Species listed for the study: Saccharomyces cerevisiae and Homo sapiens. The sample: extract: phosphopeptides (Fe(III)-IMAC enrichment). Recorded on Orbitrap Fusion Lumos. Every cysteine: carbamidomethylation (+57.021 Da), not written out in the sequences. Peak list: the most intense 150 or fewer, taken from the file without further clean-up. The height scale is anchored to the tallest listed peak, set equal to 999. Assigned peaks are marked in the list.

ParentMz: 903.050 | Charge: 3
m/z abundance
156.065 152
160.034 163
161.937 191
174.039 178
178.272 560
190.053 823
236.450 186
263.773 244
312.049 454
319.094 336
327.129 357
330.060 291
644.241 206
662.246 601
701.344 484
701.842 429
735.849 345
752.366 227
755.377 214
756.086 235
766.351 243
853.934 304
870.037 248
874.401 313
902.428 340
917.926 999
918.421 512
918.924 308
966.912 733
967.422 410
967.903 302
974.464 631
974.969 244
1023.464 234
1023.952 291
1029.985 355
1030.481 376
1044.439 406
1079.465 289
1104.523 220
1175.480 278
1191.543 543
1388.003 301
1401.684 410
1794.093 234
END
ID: unknown
Observed mass: 2706.128 Da